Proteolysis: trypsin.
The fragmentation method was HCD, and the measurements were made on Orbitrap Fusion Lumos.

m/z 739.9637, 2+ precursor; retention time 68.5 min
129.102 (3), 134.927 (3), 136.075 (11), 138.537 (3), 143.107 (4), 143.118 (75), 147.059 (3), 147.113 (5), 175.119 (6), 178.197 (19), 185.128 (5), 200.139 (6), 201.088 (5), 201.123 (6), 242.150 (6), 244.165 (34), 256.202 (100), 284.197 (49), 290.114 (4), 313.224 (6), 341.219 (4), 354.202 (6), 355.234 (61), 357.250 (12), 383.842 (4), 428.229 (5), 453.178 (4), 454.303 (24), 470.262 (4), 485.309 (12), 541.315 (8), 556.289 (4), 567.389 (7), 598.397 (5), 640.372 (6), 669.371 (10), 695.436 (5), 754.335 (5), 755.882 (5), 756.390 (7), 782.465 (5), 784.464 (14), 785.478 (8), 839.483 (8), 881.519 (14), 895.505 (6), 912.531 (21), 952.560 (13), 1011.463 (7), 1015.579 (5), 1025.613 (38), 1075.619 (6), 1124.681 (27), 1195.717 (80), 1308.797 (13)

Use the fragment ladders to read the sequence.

Precursor: m/z 739.9637; charge: 2+; neutral mass: 1477.913 Da.

Reading the y ions from the C-terminus, with water plus a proton (19.018) as the start:
y1 147.113: +128.095 = K
y2 244.165: +97.052 = P
y3 357.250: +113.085 = L/I
y4 485.309: +128.059 = Q
y5 598.397: +113.088 = L/I
y6 784.464: +186.067 = W
y7 912.531: +128.067 = Q
y8 1025.613: +113.082 = L/I
y9 1124.681: +99.068 = V
y10 1195.717: +71.036 = A
y11 1308.797: +113.080 = L/I
From the end of the y ladder to the whole peptide (MH+): 170.12 = L/I with the terminal +57.02

In the b series, reading runs from the N-terminus and begins at a proton (1.007):
b 284.197: +283.190 = an unread stretch
b 355.234: +71.037 = A
b 454.303: +99.069 = V
b 567.389: +113.086 = L/I
b 881.519: +314.130 = a gap that fits Q + W (order open)

The peptide that matches is (+57.02)-ILAVLQWLQLPK, with a calculated mass of 1477.902 Da. Caveat: nothing in these steps tells L from I.

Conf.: high
What each peak is: 129.102 y1-H2O, 143.118 a1, 147.113 y1, 185.128 LA internal, 242.150 LQ internal, 244.165 y2, 256.202 a2, 284.197 b2, 341.219 VLQ internal, 355.234 b3, 357.250 y3, 428.229 LQW internal, 454.303 b4, 485.309 y4, 541.315 LQWL internal, 556.289 QWLQ internal, 567.389 b5, 598.397 y5, 784.464 y6, 881.519 b7, 895.505 y7-NH3, 912.531 y7, 1025.613 y8, 1124.681 y9, 1195.717 y10, 1308.797 y11